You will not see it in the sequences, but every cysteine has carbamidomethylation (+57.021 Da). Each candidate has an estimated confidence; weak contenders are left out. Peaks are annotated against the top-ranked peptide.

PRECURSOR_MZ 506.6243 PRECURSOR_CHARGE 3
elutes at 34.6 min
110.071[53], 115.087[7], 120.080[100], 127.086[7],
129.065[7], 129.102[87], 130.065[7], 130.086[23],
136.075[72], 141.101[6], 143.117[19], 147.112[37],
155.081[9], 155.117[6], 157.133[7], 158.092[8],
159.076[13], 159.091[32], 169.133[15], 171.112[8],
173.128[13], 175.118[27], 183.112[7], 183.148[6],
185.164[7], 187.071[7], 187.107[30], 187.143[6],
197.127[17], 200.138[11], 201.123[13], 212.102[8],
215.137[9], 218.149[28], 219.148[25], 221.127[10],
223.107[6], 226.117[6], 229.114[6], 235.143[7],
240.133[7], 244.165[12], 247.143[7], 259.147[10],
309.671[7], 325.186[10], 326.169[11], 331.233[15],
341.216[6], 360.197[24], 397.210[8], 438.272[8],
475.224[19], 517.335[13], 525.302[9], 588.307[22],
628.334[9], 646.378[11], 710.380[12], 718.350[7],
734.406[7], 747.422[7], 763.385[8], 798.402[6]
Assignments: 120.080 immonium F, 129.102 y1-H2O, 130.086 y1-NH3, 147.112 y1, 200.138 y2-H2O, 201.123 y2-NH3, 218.149 y2, 219.148 a2, 247.143 b2, 326.169 int. PVE, 331.233 y3, 397.210 int. PVEA, 517.335 y5, 646.378 y6, 747.422 y7
Assignment: FVKPVEATESVIAK
Confidence: very high
Modified residues: none
Share of listed intensity explained: 39%
Bonds covered: 7 of 13
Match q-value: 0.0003
From protein: Transcription initiation factor IIF subunit beta (PTTT1_LOCUS9664, A0A8J9X046)
Residues: 171-184
Taxon: Phaeodactylum tricornutum
Neutral mass: 1516.851 Da
Order taken from the database: F1-V2, K3-A7, S10-V11

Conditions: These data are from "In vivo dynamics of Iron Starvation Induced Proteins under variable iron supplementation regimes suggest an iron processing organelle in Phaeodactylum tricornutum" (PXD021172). The origin of the sample is Phaeodactylum tricornutum. Conditions of this sample: material: cells. Proteins were proteolysed with trypsin. The experiment used Q Exactive Plus as its mass spectrometer.